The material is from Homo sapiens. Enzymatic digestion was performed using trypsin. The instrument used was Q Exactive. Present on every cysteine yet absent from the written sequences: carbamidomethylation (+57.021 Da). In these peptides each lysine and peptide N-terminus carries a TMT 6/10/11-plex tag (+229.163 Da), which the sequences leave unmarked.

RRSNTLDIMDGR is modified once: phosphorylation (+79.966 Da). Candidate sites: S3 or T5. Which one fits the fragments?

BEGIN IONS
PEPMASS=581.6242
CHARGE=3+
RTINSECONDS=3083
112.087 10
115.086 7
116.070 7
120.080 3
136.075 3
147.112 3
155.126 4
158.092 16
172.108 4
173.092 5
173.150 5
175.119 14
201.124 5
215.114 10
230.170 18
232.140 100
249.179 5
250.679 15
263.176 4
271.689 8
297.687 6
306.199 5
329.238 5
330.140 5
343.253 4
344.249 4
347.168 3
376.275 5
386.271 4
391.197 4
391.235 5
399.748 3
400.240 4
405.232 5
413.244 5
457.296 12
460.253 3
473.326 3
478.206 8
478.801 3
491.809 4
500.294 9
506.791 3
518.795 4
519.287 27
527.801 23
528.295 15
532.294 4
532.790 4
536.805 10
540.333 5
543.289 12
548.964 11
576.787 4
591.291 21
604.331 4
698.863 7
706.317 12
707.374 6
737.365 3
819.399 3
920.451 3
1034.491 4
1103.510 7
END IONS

Site assignment: S3 (RRS[+79.9663]NTLDIMDGR). S3 accounts for y8 at 920.451 and y9 at 1034.491, which T5 cannot do.

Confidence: very strong, 99%
Labelled peaks:
- 112.087: imm R-NH3
- 158.092: y1-NH3
- 175.119: y1
- 215.114: y2-NH3
- 230.170: intact tag
- 232.140: y2
- 263.176: b2-NH3++
- 271.689: b2++
- 306.199: b3-H3PO4++
- 330.140: y3-NH3
- 347.168: y3
- 386.271: b1
- 478.206: y4
- 527.801: b7-H3PO4++
- 548.964: prec-H3PO4+++
- 576.787: b7++
- 591.291: y5
- 706.317: y6
- 707.374: b10-H3PO4++
- 819.399: y7
- 920.451: y8
- 1034.491: y9
- 1103.510: y10-H3PO4